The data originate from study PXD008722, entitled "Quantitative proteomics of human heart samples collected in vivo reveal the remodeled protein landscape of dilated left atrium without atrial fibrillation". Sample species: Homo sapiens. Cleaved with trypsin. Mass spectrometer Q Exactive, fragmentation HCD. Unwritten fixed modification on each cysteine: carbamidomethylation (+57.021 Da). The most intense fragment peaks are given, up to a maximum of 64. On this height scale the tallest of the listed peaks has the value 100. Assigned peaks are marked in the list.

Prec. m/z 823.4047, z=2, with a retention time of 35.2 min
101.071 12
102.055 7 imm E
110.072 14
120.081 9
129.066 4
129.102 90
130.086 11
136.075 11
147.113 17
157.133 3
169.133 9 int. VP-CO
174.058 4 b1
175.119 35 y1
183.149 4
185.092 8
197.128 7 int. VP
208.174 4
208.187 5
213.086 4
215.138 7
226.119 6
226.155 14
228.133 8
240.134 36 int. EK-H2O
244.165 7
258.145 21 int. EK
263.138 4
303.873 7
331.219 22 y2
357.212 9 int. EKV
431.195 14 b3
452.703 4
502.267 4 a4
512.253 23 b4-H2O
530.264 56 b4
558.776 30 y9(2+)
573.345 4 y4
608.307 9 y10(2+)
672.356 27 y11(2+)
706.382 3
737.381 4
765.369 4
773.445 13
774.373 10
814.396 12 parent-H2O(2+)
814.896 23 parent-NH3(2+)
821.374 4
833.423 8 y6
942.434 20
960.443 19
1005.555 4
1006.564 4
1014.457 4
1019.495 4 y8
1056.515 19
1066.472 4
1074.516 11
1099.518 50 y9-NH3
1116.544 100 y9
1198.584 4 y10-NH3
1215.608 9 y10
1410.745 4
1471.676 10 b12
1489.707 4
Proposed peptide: (ac)-MEKVPGEMEIERR
Estimated probability: 99%
Lower-ranked matches: nothing close
Modified residues: acetylation on the N-terminus
Molecular formula: C68H116N20O23S2
Monoisotopic mass: 1644.7964 Da
Precursor error: -0.9 ppm
Intensity explained: 59%
Bond coverage: 9 of 12
Observed mass: 1644.795 Da